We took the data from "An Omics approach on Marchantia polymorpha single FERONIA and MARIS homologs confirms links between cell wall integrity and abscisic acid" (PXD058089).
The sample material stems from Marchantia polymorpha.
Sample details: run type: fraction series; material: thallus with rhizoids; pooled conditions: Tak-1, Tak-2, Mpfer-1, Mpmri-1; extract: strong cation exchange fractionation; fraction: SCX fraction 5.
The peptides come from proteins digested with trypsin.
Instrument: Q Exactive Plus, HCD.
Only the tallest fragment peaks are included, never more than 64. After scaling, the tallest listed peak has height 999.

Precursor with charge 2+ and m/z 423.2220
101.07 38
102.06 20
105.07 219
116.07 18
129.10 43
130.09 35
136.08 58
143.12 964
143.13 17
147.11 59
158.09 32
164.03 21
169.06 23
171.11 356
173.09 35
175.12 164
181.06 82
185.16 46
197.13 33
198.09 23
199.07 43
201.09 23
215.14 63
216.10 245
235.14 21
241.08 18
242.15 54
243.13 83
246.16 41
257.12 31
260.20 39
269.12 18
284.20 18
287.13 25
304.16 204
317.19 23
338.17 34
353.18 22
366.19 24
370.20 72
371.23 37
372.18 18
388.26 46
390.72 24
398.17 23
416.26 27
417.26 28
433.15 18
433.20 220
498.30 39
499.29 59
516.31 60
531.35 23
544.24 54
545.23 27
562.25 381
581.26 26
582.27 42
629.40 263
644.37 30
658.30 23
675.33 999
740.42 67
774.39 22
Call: AVLEEER, 0.99
Mods: none; Chemical formula: C35H60N10O14; Calculated mass: 844.4290 Da; Precursor error: +0.5 ppm; Matched intensity: 62%; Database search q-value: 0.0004; Protein: NAD(P)-binding domain-containing protein (AXG93_960s1210, A0A176VIE5); Position in protein: 441-447; Neutral mass: 844.429 Da
Ions assigned:
mz,ion
102.06,immonium E
143.12,a2
158.09,y1-NH3
171.11,b2
175.12,y1
215.14,internal LE-CO
243.13,internal LE
284.20,b3
287.13,y2-NH3
304.16,y2
338.17,y5^2+
372.18,internal LEE
433.20,y3
544.24,y4-H2O
562.25,y4
658.30,y5-NH3
675.33,y5
774.39,y6